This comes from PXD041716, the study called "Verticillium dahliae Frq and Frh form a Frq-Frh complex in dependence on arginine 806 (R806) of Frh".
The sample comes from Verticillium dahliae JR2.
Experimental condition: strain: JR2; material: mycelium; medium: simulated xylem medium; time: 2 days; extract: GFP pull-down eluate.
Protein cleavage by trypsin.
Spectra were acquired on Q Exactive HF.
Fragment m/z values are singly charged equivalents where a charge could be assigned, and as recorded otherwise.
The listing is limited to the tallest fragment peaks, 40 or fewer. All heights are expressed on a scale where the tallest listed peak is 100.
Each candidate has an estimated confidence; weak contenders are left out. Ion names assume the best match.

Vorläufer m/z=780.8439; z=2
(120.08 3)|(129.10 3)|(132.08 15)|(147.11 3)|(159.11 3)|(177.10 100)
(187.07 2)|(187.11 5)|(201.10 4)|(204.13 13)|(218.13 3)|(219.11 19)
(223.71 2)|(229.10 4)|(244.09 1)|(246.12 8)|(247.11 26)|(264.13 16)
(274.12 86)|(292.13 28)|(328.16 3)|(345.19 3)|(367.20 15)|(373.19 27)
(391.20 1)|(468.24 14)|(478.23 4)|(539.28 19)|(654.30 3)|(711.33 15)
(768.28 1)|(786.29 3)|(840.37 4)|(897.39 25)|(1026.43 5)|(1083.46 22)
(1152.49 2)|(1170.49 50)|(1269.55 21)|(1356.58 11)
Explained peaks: [(147.11, "y1"), (204.13, "y2"), (367.20, "y3"), (468.24, "y4"), (539.28, "y5"), (654.30, "y6"), (711.33, "y7"), (840.37, "y8"), (897.39, "y9"), (1026.43, "y10"), (1083.46, "y11"), (1170.49, "y12"), (1269.55, "y13"), (1356.58, "y14"), (292.13, "b2"), (391.20, "b3"), (478.23, "b4"), (129.10, "y1-18"), (187.11, "y2-17"), (1152.49, "y12-18"), (274.12, "b2-18"), (373.19, "b3-18"), (177.10, "a1"), (264.13, "a2"), (187.07, "GE internal"), (244.09, "GEG internal"), (120.08, "F immonium")]
Ranked matches: {"(cam)-FSVSGEGEGDATYGK": "favoured, 80%"}